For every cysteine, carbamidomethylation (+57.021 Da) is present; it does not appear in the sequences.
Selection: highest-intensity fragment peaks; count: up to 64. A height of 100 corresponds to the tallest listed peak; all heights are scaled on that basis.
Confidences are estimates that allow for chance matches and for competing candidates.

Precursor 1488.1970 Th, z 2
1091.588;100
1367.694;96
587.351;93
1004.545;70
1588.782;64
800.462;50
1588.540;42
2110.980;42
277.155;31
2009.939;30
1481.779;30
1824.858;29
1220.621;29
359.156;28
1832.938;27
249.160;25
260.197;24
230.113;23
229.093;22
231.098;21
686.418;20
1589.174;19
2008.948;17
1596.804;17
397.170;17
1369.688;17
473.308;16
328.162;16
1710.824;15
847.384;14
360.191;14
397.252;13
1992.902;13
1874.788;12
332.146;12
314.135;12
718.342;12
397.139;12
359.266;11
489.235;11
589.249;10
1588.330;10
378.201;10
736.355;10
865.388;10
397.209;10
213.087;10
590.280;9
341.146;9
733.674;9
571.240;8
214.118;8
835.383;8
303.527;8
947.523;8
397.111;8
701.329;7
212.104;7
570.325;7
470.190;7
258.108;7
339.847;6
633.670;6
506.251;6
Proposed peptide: YLTETQETGQNDDIFESGFNVNNVLK (0.99)
Precursor mass error: -1.3 ppm
Matched intensity: 71%
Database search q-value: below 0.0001
Organism: Schistosoma mansoni
Neutral mass: 2974.379 Da
Order not fixed by the main ion series: Y1-L2, E4-Q6, G9-Q10, D12-I14, L25-K26
What each peak is: 260.197 y2 | 359.266 y3 | 473.308 y4 | 587.351 y5 | 686.418 y6 | 800.462 y7 | 947.523 y8 | 1004.545 y9 | 1091.588 y10 | 1220.621 y11 | 1367.694 y12 | 1710.824 y15 | 1824.858 y16 | 2009.939 y18 | 2110.980 y19 | 277.155 b2 | 378.201 b3 | 736.355 b6 | 865.388 b7 | 570.325 y5-NH3 | 1992.902 y18-NH3 | 360.191 b3-H2O | 489.235 b4-H2O | 590.280 b5-H2O | 718.342 b6-H2O | 847.384 b7-H2O | 249.160 a2 | 212.104 int. TQ-H2O | 213.087 int. TE-H2O | 214.118 int. NV | 229.093 int. NN | 230.113 int. TQ | 231.098 int. TE | 258.108 int. QE | 314.135 int. TET-H2O | 328.162 int. NVN | 332.146 int. TET | 341.146 int. ETQ-H2O | 359.156 int. ETQ

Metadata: Sample source (organism): Schistosoma mansoni. Proteins were digested with trypsin.